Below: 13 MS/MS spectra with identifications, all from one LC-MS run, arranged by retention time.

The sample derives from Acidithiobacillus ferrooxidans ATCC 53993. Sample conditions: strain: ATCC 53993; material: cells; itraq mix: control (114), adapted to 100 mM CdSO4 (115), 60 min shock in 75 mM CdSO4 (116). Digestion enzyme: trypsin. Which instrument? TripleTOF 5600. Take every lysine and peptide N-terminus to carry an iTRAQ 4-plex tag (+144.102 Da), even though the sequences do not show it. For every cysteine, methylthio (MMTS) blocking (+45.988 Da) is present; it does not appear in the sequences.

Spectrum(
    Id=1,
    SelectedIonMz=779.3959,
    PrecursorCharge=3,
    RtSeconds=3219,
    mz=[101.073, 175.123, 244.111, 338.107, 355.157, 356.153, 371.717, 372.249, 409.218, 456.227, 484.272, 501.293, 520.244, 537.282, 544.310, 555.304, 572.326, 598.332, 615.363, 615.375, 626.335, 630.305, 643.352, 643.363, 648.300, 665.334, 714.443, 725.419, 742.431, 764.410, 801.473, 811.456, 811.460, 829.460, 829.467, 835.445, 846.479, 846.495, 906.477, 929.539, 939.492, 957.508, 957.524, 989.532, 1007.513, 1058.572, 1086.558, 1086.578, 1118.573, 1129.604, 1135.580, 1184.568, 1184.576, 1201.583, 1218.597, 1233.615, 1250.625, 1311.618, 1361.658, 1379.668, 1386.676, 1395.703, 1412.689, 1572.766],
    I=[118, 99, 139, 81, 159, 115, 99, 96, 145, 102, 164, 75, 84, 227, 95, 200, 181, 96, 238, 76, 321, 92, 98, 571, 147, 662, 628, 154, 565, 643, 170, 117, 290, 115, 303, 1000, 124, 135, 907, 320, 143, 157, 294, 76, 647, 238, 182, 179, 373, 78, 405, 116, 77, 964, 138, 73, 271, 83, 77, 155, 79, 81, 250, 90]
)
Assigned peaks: [(409.218, "y3+ +YAR"), (537.282, "y4+ +Q"), (665.334, "y5+ +Q"), (764.410, "y6+ +V"), (835.445, "y7+ +A"), (906.477, "y8+ +A"), (1007.513, "y9+ +T"), (1135.580, "y10+ +Q"), (1250.625, "y11+ +D"), (1379.668, "y12+ +E"), (372.249, "b2+ +AR"), (501.293, "b3+ +E"), (572.326, "b4+ +A"), (643.363, "b5+ +A"), (742.431, "b6+ +V"), (371.717, "b6++"), (829.467, "b7+ +S"), (957.524, "b8+ +Q"), (1086.558, "b9+ +E"), (1201.583, "b10+ +D"), (1572.766, "b14+"), (520.244, "y4-NH3+"), (648.300, "y5-NH3+"), (989.532, "y9-H2O+"), (1118.573, "y10-NH3+"), (1361.658, "y12-H2O+"), (484.272, "b3-NH3+"), (555.304, "b4-NH3+"), (626.335, "b5-NH3+"), (725.419, "b6-NH3+"), (811.456, "b7-H2O+"), (1184.568, "b10-NH3+"), (1311.618, "b11-H2O+"), (1412.689, "b12-H2O+"), (801.473, "a7+"), (1058.572, "a9+")]
Match: AREAAVSQEDQTAAVQQYAR
Match probability: 99%

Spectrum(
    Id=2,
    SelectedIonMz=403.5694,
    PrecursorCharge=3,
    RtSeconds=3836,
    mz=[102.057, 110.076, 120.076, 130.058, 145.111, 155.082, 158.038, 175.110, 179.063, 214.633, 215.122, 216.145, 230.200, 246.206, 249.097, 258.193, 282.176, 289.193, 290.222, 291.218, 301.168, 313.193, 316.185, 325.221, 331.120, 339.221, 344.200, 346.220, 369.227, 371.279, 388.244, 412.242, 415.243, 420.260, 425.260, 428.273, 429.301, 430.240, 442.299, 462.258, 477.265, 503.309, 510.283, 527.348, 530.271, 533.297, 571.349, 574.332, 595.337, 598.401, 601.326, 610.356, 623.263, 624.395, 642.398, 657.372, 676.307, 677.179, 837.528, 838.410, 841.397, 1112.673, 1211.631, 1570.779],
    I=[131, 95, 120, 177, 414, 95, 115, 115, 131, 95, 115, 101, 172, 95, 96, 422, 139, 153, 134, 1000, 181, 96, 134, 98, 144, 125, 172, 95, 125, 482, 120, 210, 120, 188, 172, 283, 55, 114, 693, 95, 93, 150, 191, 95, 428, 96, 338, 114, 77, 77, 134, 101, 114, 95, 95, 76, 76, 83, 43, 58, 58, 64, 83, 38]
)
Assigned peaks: [(291.218, "y1+ +K"), (420.260, "y2+ +E"), (838.410, "y6+"), (258.193, "b1+ +I"), (371.279, "b2+ +I"), (571.349, "b4+ +AE"), (642.398, "b5+ +A"), (574.332, "y4-CH4SO+"), (624.395, "b5-H2O+"), (230.200, "a1+"), (145.111, "intact tag")]
Match: IIAEAM(ox)EK
Match probability: 99%

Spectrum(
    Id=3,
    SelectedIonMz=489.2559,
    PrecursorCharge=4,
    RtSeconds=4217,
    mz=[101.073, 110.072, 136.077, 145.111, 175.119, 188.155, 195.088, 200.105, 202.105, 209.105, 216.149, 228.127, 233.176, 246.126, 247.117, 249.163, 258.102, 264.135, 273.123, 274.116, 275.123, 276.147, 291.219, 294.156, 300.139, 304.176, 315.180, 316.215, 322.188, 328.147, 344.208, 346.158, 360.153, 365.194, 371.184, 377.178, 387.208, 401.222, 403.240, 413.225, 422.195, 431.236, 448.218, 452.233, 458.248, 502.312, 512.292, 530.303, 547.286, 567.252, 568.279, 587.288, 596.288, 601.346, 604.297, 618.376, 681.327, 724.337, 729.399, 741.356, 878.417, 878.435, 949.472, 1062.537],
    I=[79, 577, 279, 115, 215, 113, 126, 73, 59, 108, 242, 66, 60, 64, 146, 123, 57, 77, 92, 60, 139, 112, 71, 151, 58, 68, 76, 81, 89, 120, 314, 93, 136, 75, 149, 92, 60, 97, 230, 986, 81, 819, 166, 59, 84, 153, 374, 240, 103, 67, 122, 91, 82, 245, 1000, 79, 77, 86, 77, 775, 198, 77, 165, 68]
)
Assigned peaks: [(175.119, "y1+ +R"), (377.178, "y3+ +SD"), (448.218, "y4+ +A"), (547.286, "y5+ +V"), (604.297, "y6+ +G"), (741.356, "y7+ +H"), (371.184, "y7++"), (878.417, "y8+ +H"), (949.472, "y9+ +A"), (1062.537, "y10+ +L"), (216.149, "b1+ +A"), (344.208, "b2+ +Q"), (431.236, "b3+ +S"), (530.303, "b4+ +V"), (601.346, "b5+ +A"), (729.399, "b6+ +Q"), (273.123, "y2-NH3+"), (360.153, "y3-NH3+"), (587.288, "y6-NH3+"), (724.337, "y7-NH3+"), (413.225, "b3-H2O+"), (512.292, "b4-H2O+"), (188.155, "a1+"), (316.215, "a2+"), (403.240, "a3+"), (502.312, "a4+"), (195.088, "int. HG"), (209.105, "int. AH"), (275.123, "int. HH"), (294.156, "int. HGV"), (322.188, "int. LAH"), (365.194, "int. HGVA"), (110.072, "immonium H"), (136.077, "immonium Y"), (145.111, "intact tag")]
Match: AQSVAQYLAHHGVASDR
Match probability: 99%

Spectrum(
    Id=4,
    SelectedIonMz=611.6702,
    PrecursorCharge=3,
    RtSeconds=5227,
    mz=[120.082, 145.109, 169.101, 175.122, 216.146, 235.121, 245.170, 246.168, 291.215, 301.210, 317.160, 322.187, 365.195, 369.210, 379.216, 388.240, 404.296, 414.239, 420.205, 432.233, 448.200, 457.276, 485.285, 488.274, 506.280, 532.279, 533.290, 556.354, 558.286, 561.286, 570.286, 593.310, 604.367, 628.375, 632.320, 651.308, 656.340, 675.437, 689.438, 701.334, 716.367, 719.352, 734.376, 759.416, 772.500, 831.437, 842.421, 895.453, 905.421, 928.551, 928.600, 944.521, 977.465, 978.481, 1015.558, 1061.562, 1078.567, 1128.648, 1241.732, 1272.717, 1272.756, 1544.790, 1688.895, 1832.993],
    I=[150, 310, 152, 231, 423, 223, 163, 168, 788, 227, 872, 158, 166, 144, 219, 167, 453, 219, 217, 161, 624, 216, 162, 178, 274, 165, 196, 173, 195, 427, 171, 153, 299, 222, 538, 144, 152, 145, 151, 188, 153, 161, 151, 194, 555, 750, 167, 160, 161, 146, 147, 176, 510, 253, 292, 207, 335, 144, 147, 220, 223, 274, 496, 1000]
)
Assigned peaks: [(291.215, "y1+ +K"), (404.296, "y2+ +L"), (772.500, "y6+"), (928.600, "y7+ +R"), (1272.756, "y11+"), (317.160, "b2+ +GD"), (448.200, "b3+ +M"), (561.286, "b4+ +L"), (632.320, "b5+ +A"), (719.352, "b6+ +S"), (905.421, "b8+ +AD"), (701.334, "b6-H2O+"), (420.205, "a3+"), (533.290, "a4+"), (145.109, "intact tag")]
Match: GDMLASADRPASLLK
Match probability: 99%

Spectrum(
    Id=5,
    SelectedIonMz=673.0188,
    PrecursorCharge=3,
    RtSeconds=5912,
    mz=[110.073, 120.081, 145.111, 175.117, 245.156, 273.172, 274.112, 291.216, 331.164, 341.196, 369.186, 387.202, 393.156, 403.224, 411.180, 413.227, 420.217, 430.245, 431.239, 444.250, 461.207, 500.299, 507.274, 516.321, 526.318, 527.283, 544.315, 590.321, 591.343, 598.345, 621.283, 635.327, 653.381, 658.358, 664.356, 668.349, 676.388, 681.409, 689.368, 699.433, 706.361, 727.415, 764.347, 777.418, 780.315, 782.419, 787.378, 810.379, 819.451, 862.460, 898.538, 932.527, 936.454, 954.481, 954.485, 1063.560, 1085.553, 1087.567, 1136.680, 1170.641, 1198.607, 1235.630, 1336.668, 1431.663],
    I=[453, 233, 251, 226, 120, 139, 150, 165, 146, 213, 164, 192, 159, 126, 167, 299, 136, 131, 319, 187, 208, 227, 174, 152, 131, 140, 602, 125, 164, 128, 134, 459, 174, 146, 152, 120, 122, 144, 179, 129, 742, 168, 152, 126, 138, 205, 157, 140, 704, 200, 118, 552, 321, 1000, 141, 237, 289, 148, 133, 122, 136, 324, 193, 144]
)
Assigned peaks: [(175.117, "y1+ +R"), (507.274, "y4+ +QFG"), (635.327, "y6+ +GA"), (706.361, "y7+ +A"), (819.451, "y8+ +L"), (932.527, "y9+ +L"), (1063.560, "y10+ +M"), (1235.630, "y12+ +GD"), (1336.668, "y13+ +T"), (273.172, "b1+ +Q"), (431.239, "b3+ +GT"), (544.315, "b4+ +L"), (341.196, "b5++ +H"), (782.419, "b6+ +T"), (954.481, "b8+ +GD"), (1198.607, "b10+ +ML"), (413.227, "b3-H2O+"), (526.318, "b4-H2O+"), (664.356, "b5-NH3+"), (936.454, "b8-H2O+"), (110.073, "immonium H"), (120.081, "immonium F"), (145.111, "intact tag")]
Match: QGTLHTGDMLLAGAQFGR
Match probability: 99%

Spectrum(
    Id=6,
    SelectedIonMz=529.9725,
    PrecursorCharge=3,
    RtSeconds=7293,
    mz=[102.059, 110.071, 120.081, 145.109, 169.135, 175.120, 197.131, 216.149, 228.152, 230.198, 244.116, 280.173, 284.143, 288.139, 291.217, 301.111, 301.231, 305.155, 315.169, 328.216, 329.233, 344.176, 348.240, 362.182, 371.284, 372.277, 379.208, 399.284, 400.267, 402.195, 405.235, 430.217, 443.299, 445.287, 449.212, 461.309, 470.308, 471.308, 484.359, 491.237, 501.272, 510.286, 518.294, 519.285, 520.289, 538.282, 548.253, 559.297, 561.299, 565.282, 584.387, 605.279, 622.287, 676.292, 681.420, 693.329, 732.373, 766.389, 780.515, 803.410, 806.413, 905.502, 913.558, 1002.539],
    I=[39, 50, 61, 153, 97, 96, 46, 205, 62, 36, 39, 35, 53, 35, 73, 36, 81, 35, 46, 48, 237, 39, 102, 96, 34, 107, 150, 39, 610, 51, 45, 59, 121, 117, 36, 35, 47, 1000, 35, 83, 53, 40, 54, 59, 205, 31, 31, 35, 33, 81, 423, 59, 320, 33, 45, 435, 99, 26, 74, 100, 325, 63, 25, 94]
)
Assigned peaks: [(291.217, "y1+ +K"), (348.240, "y2+ +G"), (445.287, "y3+ +P"), (280.173, "y4++ +N"), (520.289, "b3+ +IFD"), (732.373, "b5+ +PD"), (803.410, "b6+ +A"), (230.198, "a1+"), (120.081, "immonium F"), (145.109, "intact tag")]
Match: IFDPDAILNPGK
Match probability: 90%

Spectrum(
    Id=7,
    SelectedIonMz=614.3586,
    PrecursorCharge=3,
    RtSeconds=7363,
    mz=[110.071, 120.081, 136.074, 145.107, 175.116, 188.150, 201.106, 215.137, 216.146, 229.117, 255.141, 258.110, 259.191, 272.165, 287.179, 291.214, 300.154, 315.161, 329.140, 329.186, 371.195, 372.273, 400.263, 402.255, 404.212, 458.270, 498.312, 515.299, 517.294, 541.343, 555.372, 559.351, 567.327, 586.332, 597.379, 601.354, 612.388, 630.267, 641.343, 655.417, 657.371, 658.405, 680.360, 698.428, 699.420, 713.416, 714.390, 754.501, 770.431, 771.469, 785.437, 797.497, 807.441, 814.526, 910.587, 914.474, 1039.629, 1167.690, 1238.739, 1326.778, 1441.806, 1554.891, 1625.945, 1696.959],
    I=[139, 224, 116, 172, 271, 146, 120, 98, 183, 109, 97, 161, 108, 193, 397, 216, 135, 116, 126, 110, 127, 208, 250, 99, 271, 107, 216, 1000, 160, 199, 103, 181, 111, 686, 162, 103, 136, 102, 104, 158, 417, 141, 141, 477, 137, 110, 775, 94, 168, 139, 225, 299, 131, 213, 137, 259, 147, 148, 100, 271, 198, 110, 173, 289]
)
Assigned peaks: [(175.116, "y1+ +R"), (814.526, "y7+"), (1326.778, "y13+"), (1441.806, "y14+ +D"), (1554.891, "y15+ +I"), (1625.945, "y16+ +A"), (216.146, "b1+ +A"), (287.179, "b2+ +A"), (400.263, "b3+ +I"), (515.299, "b4+ +D"), (586.332, "b5+ +A"), (657.371, "b6+ +A"), (714.390, "b7+ +G"), (785.437, "b8+ +A"), (914.474, "b9+ +E"), (498.312, "y4-NH3+"), (597.379, "y5-NH3+"), (698.428, "y6-NH3+"), (797.497, "y7-NH3+"), (910.587, "y8-NH3+"), (1039.629, "y9-NH3+"), (1167.690, "y11-NH3+"), (1238.739, "y12-NH3+"), (188.150, "a1+"), (259.191, "a2+"), (372.273, "a3+"), (229.117, "int. ID"), (258.110, "int. DAA"), (300.154, "int. AID"), (371.195, "int. AIDA")]
Match: AAIDAAGAEIVTVALRR
Match probability: 99%

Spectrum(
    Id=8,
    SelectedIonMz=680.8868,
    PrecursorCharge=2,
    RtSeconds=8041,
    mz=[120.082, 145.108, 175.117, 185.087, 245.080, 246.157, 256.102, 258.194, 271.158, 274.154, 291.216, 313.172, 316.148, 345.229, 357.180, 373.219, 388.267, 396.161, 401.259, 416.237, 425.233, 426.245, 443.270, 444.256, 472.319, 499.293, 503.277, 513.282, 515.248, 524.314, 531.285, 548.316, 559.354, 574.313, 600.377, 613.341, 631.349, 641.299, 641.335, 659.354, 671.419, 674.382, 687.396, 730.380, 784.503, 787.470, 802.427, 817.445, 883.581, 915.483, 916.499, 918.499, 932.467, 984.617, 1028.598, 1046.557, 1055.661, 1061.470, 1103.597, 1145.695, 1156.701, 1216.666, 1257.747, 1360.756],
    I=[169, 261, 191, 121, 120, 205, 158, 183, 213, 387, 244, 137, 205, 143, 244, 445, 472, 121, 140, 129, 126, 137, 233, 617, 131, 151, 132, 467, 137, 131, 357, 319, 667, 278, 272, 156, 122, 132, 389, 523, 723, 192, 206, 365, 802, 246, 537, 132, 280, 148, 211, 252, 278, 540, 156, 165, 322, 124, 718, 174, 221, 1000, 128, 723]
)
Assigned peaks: [(175.117, "y1+ +R"), (246.157, "y2+ +A"), (559.354, "y5+ +LLS"), (674.382, "y6+ +D"), (787.470, "y7+ +I"), (918.499, "y8+ +M"), (1046.557, "y9+ +Q"), (1103.597, "y10+ +G"), (258.194, "b1+ +L"), (443.270, "b3+ +GQ"), (574.313, "b4+ +M"), (687.396, "b5+ +I"), (802.427, "b6+ +D"), (1028.598, "b8+ +LL"), (426.245, "b3-NH3+"), (145.108, "intact tag")]
Match: LGQMIDLLSAR
Match probability: 99%

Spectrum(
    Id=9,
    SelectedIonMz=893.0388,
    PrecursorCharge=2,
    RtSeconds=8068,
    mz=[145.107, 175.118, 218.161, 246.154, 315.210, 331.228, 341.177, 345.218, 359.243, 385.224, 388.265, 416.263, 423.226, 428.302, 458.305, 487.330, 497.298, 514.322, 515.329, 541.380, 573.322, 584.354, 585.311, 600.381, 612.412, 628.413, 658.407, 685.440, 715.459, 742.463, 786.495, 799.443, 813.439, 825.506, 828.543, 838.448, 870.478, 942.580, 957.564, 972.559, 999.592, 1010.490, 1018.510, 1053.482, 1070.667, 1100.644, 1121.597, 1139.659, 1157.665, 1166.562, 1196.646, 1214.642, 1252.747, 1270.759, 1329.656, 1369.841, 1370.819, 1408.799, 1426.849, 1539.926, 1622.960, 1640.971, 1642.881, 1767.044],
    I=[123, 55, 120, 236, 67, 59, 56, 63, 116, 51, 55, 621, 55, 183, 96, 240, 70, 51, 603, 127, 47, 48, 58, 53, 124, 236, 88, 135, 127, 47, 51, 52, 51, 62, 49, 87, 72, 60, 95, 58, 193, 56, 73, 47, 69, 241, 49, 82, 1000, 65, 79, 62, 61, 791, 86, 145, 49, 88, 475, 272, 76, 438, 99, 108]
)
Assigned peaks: [(175.118, "y1+ +R"), (458.305, "y4+ +VIA"), (715.459, "y7+ +GSL"), (828.543, "y8+ +I"), (942.580, "y9+ +N"), (999.592, "y10+ +G"), (1100.644, "y11+ +T"), (1157.665, "y12+ +G"), (1270.759, "y13+ +I"), (1369.841, "y14+ +V"), (246.154, "b1+ +T"), (359.243, "b2+ +L"), (416.263, "b3+ +G"), (515.329, "b4+ +V"), (628.413, "b5+ +I"), (685.440, "b6+ +G"), (786.495, "b7+ +T"), (957.564, "b9+ +GN"), (1426.849, "b14+"), (1539.926, "b15+ +I"), (1139.659, "y12-H2O+"), (1252.747, "y13-H2O+"), (1408.799, "y15-H2O+"), (825.506, "b8-H2O+"), (218.161, "a1+"), (388.265, "a3+")]
Match: TLGVIGTGNIGSLVIAR
Match probability: 99%

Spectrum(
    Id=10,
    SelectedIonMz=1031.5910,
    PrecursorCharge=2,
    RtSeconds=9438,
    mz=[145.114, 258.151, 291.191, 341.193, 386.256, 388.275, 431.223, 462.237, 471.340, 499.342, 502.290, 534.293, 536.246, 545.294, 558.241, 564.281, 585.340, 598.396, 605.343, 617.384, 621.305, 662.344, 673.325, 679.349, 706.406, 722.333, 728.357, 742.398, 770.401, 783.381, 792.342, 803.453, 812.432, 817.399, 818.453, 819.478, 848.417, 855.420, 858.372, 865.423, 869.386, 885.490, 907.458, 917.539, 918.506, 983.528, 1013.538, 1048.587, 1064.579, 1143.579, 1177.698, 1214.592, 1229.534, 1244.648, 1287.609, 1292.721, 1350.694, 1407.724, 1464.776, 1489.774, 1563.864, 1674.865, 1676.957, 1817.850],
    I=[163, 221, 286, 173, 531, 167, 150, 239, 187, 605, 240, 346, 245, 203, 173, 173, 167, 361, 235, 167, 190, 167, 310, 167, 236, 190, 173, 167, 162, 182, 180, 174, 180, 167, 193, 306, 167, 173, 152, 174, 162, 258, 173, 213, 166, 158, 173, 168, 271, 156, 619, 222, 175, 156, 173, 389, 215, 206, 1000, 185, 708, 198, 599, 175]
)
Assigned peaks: [(917.539, "y8+"), (1177.698, "y10+ +IF"), (1292.721, "y11+ +D"), (1407.724, "y12+ +D"), (1464.776, "y13+ +G"), (1563.864, "y14+ +V"), (386.256, "b2+ +LQ"), (499.342, "b3+ +L"), (598.396, "b4+ +V"), (885.490, "b7+ +GDD"), (471.340, "a3+"), (462.237, "int. FVTN")]
Match: LQLVGDDIFVTNTTILR
Match probability: 90%

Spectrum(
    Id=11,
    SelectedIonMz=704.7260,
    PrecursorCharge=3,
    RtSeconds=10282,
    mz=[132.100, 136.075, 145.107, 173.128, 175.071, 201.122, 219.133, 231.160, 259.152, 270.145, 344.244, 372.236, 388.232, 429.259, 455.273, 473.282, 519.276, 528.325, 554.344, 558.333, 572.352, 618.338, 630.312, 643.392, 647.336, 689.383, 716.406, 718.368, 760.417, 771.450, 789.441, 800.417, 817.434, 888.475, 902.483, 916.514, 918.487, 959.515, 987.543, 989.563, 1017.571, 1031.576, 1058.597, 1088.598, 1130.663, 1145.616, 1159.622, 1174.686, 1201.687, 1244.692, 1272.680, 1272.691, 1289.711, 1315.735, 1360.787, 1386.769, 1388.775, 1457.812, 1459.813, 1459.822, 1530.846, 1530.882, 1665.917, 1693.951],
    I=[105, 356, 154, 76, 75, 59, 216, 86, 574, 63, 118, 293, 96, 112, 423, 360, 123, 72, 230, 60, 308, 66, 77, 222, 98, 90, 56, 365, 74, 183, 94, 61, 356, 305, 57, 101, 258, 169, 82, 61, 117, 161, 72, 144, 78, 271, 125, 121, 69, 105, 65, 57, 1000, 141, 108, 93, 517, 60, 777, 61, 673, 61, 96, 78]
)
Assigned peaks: [(132.100, "y1+ +L"), (219.133, "y2+ +S"), (259.152, "b1+ +N"), (372.236, "b2+ +I"), (473.282, "b3+ +T"), (572.352, "b4+ +V"), (643.392, "b5+ +A"), (771.450, "b6+ +Q"), (902.483, "b7+ +M"), (1174.686, "b8+ +K"), (1289.711, "b9+ +D"), (1388.775, "b10+ +V"), (1459.822, "b11+ +A"), (1530.846, "b12+ +A"), (201.122, "y2-H2O+"), (455.273, "b3-H2O+"), (554.344, "b4-H2O+"), (1272.691, "b9-NH3+"), (231.160, "a1+"), (344.244, "a2+"), (1360.787, "a10+"), (175.071, "int. SS"), (388.232, "int. KD"), (558.333, "int. KDVA"), (618.338, "int. MKDV"), (136.075, "immonium Y")]
Match: NITVAQMKDVAAYLSSL
Match probability: 99%

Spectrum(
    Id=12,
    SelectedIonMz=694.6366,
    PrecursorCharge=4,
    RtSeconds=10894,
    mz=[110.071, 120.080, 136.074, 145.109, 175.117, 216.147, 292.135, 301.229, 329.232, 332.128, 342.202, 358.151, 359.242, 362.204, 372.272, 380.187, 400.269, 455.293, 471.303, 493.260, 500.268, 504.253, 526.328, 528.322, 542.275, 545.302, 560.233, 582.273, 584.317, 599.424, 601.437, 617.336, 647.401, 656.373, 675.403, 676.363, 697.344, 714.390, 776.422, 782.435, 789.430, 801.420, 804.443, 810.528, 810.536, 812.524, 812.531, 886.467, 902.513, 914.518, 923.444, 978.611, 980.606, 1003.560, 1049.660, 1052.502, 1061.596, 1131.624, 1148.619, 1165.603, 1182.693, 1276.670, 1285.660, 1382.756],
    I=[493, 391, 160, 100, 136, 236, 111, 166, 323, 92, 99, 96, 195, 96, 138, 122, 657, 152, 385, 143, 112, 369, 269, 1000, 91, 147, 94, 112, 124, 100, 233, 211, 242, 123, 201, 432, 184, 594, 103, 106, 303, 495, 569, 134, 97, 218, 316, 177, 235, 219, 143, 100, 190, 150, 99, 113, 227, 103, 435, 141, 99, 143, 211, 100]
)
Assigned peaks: [(175.117, "y1+ +R"), (359.242, "y3+ +AL"), (545.302, "y5+ +AD"), (789.430, "y7+ +LM"), (902.513, "y8+ +L"), (1003.560, "y9+ +T"), (1131.624, "y10+ +Q"), (601.437, "b3+ +KAI"), (812.524, "b5+ +PN"), (455.293, "b6++ +P"), (980.606, "b7+ +A"), (526.328, "b8++ +A"), (1182.693, "b9+ +M"), (656.373, "b10++ +E"), (1382.756, "b11+ +A"), (1276.670, "y11-H2O+"), (332.128, "int. AME"), (582.273, "int. PNPAAM"), (136.074, "immonium Y"), (145.109, "intact tag")]
Match: KAIPNPAAMEAVYQTLLMADALR
Match probability: 98%
Probably mixed in: ALAAGFEVLELHMAHGYLLHSFLSPISNQR, charge 5, m/z 693.97; its peaks: b2+ 329.232, b3+ 400.269, b4+ 471.303, y4+ 504.253, y5+ 617.336, y6+ 714.390, y7+ 801.420, b7+ 804.443, y11+ 1285.660

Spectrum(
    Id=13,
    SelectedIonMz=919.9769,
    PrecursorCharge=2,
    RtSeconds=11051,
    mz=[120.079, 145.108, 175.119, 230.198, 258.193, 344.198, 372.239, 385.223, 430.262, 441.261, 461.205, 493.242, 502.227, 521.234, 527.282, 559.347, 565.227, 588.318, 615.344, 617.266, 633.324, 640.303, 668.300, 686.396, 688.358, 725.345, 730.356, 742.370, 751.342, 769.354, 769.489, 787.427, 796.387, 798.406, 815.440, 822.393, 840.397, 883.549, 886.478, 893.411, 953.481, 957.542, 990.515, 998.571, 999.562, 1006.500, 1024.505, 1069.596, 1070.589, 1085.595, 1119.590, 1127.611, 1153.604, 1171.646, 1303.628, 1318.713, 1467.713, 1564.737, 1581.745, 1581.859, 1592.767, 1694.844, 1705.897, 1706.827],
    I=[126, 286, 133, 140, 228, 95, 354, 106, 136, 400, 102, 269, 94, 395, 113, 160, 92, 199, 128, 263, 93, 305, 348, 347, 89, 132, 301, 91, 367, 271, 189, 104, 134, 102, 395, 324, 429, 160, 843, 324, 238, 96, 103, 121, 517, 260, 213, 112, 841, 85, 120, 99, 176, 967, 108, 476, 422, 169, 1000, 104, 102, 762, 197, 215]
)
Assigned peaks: [(175.119, "y1+ +R"), (686.396, "y7+"), (815.440, "y8+ +E"), (886.478, "y9+ +A"), (999.562, "y10+ +L"), (1070.589, "y11+ +A"), (1171.646, "y12+ +T"), (1318.713, "y13+ +F"), (1467.713, "y14+ +C"), (1581.745, "y15+ +N"), (258.193, "b1+ +I"), (372.239, "b2+ +N"), (521.234, "b3+ +C"), (668.300, "b4+ +F"), (769.354, "b5+ +T"), (840.397, "b6+ +A"), (953.481, "b7+ +L"), (1024.505, "b8+ +A"), (798.406, "y8-NH3+"), (527.282, "y11-NH3++"), (725.345, "y14-H2O++"), (1564.737, "y15-NH3+"), (751.342, "b5-H2O+"), (1006.500, "b8-H2O+"), (230.198, "a1+"), (493.242, "a3+"), (120.079, "immonium F")]
Match: INCFTALAEAANAAIR
Match probability: 99%